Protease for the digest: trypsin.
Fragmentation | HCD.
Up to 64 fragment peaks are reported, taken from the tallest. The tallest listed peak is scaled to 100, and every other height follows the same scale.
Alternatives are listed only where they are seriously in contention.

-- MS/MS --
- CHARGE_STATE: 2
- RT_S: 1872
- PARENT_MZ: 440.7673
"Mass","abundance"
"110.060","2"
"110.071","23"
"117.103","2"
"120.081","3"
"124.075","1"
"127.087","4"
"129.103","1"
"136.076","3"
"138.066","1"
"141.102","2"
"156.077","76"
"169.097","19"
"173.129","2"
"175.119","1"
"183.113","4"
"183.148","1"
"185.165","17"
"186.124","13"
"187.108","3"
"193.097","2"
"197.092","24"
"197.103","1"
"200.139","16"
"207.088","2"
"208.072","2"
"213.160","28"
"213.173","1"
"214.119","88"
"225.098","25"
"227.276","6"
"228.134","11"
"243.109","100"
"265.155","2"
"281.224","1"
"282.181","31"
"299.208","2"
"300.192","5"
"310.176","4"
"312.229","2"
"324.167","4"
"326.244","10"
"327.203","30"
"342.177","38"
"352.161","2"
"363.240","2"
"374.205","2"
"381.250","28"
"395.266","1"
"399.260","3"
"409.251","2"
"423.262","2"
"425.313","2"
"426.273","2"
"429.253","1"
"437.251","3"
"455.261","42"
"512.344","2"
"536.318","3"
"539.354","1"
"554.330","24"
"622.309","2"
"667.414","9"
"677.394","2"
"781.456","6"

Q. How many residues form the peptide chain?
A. Residue count: 8.

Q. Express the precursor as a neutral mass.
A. 879.520 Da, calculated as (m/z − 1.00728) × 2.

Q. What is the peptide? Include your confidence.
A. VNLVIVSH
Chance of being right: 99%

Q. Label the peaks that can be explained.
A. 156.077 -> y1 | 243.109 -> y2 | 342.177 -> y3 | 455.261 -> y4 | 228.134 -> y4^2 | 554.330 -> y5 | 667.414 -> y6 | 781.456 -> y7 | 214.119 -> b2 | 327.203 -> b3 | 426.273 -> b4 | 539.354 -> b5 | 138.066 -> y1-H2O | 225.098 -> y2-H2O | 324.167 -> y3-H2O | 437.251 -> y4-H2O | 536.318 -> y5-H2O | 197.092 -> b2-NH3 | 310.176 -> b3-NH3 | 186.124 -> a2 | 299.208 -> a3 | 169.097 -> internal VS-H2O | 185.165 -> internal LV-CO | 187.108 -> internal VS | 213.160 -> internal LV | 282.181 -> internal IVS-H2O | 300.192 -> internal IVS | 312.229 -> internal VIV | 326.244 -> internal LVI | 399.260 -> internal VIVS | 425.313 -> internal LVIV | 110.071 -> immonium H

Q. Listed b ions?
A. b2, b3, b4 and b5.

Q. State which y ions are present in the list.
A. y1, y2, y3, y4, y5, y6 and y7.

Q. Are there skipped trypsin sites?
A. None.

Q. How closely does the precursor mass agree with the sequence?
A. By calculation the m/z is 440.7662, which means an error of +2.5 ppm.